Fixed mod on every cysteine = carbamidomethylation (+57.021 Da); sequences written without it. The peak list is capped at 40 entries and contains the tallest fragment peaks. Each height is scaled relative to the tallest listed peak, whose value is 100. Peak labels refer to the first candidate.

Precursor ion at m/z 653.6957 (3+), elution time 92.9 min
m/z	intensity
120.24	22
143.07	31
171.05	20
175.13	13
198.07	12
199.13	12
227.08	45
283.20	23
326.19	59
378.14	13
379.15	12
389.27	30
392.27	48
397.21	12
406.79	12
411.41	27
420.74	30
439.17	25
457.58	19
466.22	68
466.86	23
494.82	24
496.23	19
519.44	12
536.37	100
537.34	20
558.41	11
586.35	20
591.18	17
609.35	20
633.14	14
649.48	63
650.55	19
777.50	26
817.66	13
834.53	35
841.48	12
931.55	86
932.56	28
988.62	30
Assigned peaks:
m/z 120.24: F immonium
m/z 143.07: a2
m/z 171.05: b2
m/z 175.13: y1
m/z 389.27: y3
m/z 397.21: b4
m/z 466.22: y8++
m/z 494.82: y9++
m/z 496.23: b5
m/z 536.37: y4
m/z 537.34: y4 iso1
m/z 609.35: b6
m/z 649.48: y5
m/z 650.55: y5 iso1
m/z 777.50: y6
m/z 834.53: y7
m/z 931.55: y8
m/z 932.56: y8 iso1
m/z 988.62: y9
Sequences that fit:
1. VAPEVIFNTGPGQIFTIR | 0.99
Modified residues: none; Elemental formula: C91H143N23O25; Monoisotopic mass: 1958.0625 Da; Precursor error: +1.4 ppm; Explained intensity: 59%; Cleavages seen: 12 of 17; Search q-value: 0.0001

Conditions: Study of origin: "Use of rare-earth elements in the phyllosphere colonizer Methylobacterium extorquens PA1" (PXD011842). organism=Methylorubrum extorquens PA1. Sample conditions: strain: PA1; material: bacterial cells; setting: in planta (Arabidopsis thaliana phyllosphere). Proteins were subjected to digestion with trypsin. Measured on Orbitrap Fusion (HCD). Fragments were measured at unit resolution, so match them within 0.5 m/z.